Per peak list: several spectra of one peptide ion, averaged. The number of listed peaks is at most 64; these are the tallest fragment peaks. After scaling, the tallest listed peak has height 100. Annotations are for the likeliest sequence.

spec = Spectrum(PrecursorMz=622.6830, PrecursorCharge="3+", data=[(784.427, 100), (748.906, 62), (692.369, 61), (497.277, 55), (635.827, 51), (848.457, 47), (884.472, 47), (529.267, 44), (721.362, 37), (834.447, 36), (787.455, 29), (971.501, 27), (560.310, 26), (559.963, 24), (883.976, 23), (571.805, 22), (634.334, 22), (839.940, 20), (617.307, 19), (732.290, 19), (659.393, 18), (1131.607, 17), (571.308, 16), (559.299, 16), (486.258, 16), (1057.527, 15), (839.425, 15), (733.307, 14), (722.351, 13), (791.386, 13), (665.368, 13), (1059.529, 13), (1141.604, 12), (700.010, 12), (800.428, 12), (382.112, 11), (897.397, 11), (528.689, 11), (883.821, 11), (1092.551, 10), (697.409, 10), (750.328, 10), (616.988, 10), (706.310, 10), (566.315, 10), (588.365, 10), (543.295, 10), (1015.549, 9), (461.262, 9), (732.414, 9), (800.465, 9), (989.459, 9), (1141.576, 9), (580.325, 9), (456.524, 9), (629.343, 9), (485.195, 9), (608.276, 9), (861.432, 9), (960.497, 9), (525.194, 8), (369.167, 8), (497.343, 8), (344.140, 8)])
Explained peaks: 497.277 -> y4, 634.334 -> y5, 721.362 -> y6, 834.447 -> y7, 971.501 -> y8, 486.258 -> y8^2, 1141.604 -> y10, 571.308 -> y10^2, 635.827 -> y11^2, 692.369 -> y12^2, 748.906 -> y13^2, 784.427 -> y14^2, 848.457 -> y15^2, 883.976 -> y16^2, 617.307 -> y5-NH3, 839.940 -> y15-NH3^2, 1015.549 -> b10-NH3, 571.805 -> y10^2 isotope, 884.472 -> y16^2 isotope
Top hit: VAQALLEGLHLSHPQPR
Est. probability: 99%
Modified residues: none; Chemical formula: C83H136N26O23; Residues whose order the peaks leave open: G8-L9, P14-R17

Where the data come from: Origin (species): Zea mays. Fragmentation = CID.